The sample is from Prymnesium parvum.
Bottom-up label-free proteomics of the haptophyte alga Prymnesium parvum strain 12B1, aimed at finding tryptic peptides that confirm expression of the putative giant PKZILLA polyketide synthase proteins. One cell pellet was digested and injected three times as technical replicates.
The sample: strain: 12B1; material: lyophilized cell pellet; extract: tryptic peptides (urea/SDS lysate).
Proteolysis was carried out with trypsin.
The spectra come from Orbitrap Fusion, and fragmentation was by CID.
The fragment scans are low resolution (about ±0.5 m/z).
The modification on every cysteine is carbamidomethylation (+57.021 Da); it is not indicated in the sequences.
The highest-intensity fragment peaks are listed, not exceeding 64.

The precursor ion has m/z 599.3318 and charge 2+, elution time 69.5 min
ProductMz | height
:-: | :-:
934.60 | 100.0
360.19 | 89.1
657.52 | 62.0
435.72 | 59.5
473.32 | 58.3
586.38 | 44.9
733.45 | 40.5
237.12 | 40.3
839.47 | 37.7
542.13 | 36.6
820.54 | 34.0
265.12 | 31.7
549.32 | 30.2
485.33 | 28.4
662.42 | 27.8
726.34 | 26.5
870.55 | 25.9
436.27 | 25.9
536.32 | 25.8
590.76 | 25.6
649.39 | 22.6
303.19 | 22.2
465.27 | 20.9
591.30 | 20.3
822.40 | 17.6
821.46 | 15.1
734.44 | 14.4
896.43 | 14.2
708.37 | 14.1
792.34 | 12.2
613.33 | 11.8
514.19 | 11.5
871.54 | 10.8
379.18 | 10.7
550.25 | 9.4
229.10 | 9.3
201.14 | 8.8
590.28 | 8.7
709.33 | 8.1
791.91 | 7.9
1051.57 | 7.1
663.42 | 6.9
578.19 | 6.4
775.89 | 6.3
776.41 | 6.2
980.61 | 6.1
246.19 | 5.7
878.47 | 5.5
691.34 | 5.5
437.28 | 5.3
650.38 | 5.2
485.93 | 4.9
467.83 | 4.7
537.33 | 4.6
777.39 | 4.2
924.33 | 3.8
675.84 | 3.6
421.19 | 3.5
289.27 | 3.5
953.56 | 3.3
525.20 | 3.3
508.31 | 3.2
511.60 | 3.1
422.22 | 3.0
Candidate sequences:
- DLVHAIPYAAK, probability 0.99
Modifications: none | Formula: C56H88N14O15 | Calculated mass: 1196.6554 Da | Precursor mass error: -5.3 ppm | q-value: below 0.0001 | From protein: Aconitate hydratase B (AB1Y20_016560, A0AB34IB11) | Position in protein: 573-583 | Protein's organism: Prymnesium parvum | Neutral mass: 1196.649 Da
Explained peaks:
201.14  a(2) or y(2)-NH3
229.10  b(2)
289.27  y(3)
435.72  y(8)²⁺
465.27  b(4)
485.33  y(9)²⁺
508.31  a(5)
536.32  b(5)
537.33  b(5) iso1
542.13  y(10)²⁺
549.32  y(5)
550.25  y(5) iso1
590.28  p-H2O²⁺
591.30  p-NH3²⁺
649.39  b(6)
650.38  b(6) iso1
662.42  y(6)
663.42  y(6) iso1
733.45  y(7)
734.44  y(7) iso1
870.55  y(8)
871.54  y(8) iso1
980.61  b(9)
1051.57  b(10)